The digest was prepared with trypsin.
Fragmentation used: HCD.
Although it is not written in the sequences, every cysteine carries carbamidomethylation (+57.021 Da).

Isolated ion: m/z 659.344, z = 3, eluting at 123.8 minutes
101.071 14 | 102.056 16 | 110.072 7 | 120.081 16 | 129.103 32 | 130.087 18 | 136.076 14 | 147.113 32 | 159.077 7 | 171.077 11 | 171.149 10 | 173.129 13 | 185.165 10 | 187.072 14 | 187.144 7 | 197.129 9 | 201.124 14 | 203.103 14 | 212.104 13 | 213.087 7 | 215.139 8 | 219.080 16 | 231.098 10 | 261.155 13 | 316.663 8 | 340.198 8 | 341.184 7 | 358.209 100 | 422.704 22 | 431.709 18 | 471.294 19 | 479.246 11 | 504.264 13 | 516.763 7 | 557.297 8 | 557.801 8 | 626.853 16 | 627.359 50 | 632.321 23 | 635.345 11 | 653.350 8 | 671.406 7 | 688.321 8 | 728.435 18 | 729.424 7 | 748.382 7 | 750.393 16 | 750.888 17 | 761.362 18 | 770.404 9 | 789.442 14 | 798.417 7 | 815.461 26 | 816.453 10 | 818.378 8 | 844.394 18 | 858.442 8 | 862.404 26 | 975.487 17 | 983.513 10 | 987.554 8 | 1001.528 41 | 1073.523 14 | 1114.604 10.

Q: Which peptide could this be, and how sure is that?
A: M[Oxidation]RSIQETLGESGSLLPNK [almost certain]

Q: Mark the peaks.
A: y3 = 358.209, y10 = 1001.528, y1-H2O = 129.103, y1 = 147.113, b7 = 862.404, y8 = 815.461, b5 = 632.321, b7-H2O(2+) = 422.704, y4 = 471.294, b7-H2O = 844.394, y1-NH3 = 130.087, b6 = 761.362, y7 = 728.435, b7(2+) = 431.709, b8 = 975.487, immonium E = 102.056, immonium Q = 101.071, ET-CO internal = 203.103, SI internal = 201.124, GE internal = 187.072, SI-CO internal = 173.129, b4 = 504.264, y2 = 261.155, PN internal = 212.104, b8-H2O(2+) = 479.246, y10-H2O = 983.513, y11 = 1114.604, ET internal = 231.098, TL-H2O internal = 197.129, y3-H2O = 340.198, TL internal = 215.139, prec-H2O(3+) = 653.350, b16(2+) = 858.442, y11(2+) = 557.801, b13-NH3(2+) = 688.321, b5(2+) = 316.663, TL-CO internal = 187.144, ET-H2O internal = 213.087, y3-NH3 = 341.184, b9(2+) = 516.763, y6 = 671.406, GE-CO internal = 159.077

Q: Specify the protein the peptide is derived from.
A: Small ribosomal subunit protein mS37 (CHCHD1, Q96BP2), residues 86 to 103.

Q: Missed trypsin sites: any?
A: The chain stayed uncut after R2, which makes 1.